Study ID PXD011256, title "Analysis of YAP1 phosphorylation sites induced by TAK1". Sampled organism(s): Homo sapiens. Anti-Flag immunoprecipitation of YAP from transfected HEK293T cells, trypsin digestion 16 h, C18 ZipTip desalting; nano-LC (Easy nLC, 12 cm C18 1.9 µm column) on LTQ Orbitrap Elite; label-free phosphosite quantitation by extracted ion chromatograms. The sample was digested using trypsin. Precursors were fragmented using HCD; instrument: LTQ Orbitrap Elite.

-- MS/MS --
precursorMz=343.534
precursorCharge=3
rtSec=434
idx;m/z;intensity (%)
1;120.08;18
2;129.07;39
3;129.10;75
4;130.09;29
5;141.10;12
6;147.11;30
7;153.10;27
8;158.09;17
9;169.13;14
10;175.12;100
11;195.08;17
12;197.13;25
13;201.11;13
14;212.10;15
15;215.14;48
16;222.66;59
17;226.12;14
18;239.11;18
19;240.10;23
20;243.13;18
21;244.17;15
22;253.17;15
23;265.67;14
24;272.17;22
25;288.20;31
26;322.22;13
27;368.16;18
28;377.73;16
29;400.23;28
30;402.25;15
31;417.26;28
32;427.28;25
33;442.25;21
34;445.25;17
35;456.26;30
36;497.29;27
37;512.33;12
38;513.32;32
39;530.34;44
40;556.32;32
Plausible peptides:
#1 QQELKNLR	0.99
PTMs: none
Molecular formula: C43H77N15O14
Calculated mass: 1027.5774 Da
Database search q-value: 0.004
From protein: Kinesin-like protein KIFC1 (KIFC1, Q9BW19)
Position in protein: 203-210
Specificity: one end was not made by the enzyme
Peak assignments:
- 175.12: y1
- 530.34: y4
- 513.32: y4-NH3
- 288.20: y2
- 240.10: b2-NH3
- 442.25: y7-NH3++
- 239.11: b2-H2O
- 368.16: b3-H2O
- 158.09: y1-NH3
- 377.73: y6-H2O++
- 402.25: y3
- 265.67: y4++
- 322.22: y5++